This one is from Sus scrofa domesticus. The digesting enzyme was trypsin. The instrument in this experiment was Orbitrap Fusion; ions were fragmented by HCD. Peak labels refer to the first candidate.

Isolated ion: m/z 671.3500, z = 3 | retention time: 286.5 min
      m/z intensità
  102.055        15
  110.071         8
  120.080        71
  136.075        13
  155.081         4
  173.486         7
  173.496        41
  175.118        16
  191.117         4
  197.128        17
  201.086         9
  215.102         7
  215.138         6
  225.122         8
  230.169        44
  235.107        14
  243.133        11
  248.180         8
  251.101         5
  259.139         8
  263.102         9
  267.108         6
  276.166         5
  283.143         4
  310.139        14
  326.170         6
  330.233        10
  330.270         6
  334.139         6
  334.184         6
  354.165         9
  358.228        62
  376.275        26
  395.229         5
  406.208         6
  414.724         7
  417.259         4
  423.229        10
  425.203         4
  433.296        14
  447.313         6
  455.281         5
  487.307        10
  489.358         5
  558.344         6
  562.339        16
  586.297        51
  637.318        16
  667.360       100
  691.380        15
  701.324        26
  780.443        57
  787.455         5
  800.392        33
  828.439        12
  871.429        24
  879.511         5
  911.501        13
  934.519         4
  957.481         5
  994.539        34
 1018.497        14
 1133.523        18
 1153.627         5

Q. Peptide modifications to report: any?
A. Affirmative: a TMT 6/10/11-plex tag on the N-terminus.

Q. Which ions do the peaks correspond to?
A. 175.118: y1 +R; 276.166: y2 +T; 586.297: y4 +YF; 701.324: y5 +D; 800.392: y6 +V; 871.429: y7 +A; 1018.497: y8 +F; 1133.523: y9 +D; 358.228: b1 +(tmt)-Q; 455.281: b2 +P; 667.360: b4 +PD; 780.443: b5 +L; 879.511: b6 +V; 994.539: b7 +D; 259.139: y2-NH3; 406.208: y3-NH3; 330.233: a1; 215.102: internal-VD; 235.107: internal-DF-CO; 263.102: internal-DF; 310.139: internal-PPD; 326.170: internal-PDL; 334.139: internal-DFA; 637.318: internal-PPDLVD; 120.080: imm F; 136.075: imm Y; 230.169: tag ion

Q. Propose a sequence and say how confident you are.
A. {"(tmt)-QPPDLVDFAVDYFTR": "high"}

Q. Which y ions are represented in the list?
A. y1, y2, y4, y5, y6, y7, y8 and y9.

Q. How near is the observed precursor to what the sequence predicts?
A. The theoretical value, m/z 671.3491, yields a relative error of +1.4 ppm.

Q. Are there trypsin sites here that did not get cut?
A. No site was missed.